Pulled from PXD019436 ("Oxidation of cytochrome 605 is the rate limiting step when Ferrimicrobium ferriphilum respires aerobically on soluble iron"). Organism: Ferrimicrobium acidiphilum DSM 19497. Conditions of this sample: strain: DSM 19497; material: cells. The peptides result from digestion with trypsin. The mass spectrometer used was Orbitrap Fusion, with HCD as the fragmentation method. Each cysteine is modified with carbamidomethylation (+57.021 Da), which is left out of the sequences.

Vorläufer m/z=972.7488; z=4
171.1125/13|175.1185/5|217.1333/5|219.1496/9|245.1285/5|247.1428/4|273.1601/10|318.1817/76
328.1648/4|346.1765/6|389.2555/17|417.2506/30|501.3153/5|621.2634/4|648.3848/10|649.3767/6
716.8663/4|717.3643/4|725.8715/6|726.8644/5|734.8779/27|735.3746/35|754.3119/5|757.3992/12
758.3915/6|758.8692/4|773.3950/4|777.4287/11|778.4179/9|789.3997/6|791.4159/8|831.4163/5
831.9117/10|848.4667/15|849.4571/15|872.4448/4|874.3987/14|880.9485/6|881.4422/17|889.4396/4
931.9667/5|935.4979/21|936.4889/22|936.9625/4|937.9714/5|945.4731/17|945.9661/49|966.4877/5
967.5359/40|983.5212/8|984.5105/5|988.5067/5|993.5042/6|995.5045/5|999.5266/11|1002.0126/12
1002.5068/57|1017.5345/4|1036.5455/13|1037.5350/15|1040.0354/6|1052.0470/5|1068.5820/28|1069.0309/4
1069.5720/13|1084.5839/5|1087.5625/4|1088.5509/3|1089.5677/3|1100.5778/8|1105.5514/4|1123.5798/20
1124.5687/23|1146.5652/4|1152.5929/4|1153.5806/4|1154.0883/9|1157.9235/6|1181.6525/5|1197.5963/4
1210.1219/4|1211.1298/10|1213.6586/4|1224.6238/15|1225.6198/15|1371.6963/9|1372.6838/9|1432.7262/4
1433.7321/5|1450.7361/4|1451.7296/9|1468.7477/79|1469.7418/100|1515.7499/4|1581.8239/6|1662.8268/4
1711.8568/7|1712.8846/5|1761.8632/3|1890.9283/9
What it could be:
1. AVFVPN(deam)ASYSGPVKPSLSQ(deam)FVELPFTSTSAEFNVLR (0.80)
2. another sequence or form (0.20)
Fragment annotation:
| m/z | ion |
|---|---|
| 175.1185 | y1 +R |
| 501.3153 | y4 +NVL |
| 648.3848 | y5 +F |
| 777.4287 | y6 +E |
| 848.4667 | y7 +A |
| 935.4979 | y8 +S |
| 1036.5455 | y9 +T |
| 1123.5798 | y10 +S |
| 1224.6238 | y11 +T |
| 1371.6963 | y12 +F |
| 1468.7477 | y13 +P |
| 734.8779 | y13²⁺ |
| 1581.8239 | y14 +L |
| 791.4159 | y14²⁺ |
| 1157.9235 | y32³⁺ |
| 171.1125 | b2 +AV |
| 318.1817 | b3 +F |
| 417.2506 | b4 +V |
| 758.3915 | b15²⁺ |
| 966.4877 | b19²⁺ |
| 1040.0354 | b20²⁺ +F |
| 1089.5677 | b21²⁺ +V |
| 1154.0883 | b22²⁺ +E |
| 1450.7361 | y13-H2O |
| 1451.7296 | y13-NH3 |
| 725.8715 | y13-H2O²⁺ |
| 849.4571 | b17-H2O²⁺ |
| 389.2555 | a4 |
| 217.1333 | internal PF-CO |
| 219.1496 | internal VF-CO |
| 245.1285 | internal PF |
| 247.1428 | internal VF |
| 328.1648 | internal PFT-H2O |
| 346.1765 | internal PFT |
| 735.3746 | y13²⁺+i |
| 1225.6198 | y11+i |
| 1469.7418 | y13+i |